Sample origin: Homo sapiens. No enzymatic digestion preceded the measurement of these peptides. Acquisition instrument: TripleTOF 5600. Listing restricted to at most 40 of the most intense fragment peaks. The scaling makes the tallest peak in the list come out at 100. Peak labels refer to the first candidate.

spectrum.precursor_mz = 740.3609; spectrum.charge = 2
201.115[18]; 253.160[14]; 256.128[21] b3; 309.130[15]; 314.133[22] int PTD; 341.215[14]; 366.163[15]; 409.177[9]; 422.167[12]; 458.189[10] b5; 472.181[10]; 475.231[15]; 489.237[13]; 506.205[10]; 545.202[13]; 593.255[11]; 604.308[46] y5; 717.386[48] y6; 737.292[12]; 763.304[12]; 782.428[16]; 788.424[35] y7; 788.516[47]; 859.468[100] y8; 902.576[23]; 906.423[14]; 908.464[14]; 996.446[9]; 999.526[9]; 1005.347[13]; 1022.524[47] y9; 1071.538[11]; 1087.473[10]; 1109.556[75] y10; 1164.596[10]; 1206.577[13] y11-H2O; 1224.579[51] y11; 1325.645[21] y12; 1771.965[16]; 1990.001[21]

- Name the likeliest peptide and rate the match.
  1. GPTDSYAAISQVDR: 99%

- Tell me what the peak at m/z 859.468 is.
  m/z 859.468 is identified as y8, representing the last 8 residues (AAISQVDR), charge 1+.

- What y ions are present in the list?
  y5, y6, y7, y8, y9, y10, y11 and y12.

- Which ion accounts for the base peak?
  That's y8 at m/z 859.468, in other words the last 8 residues (AAISQVDR), charge 1+.

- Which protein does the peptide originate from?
  Clathrin light chain A (CLTA, P09496), residues 89 to 102.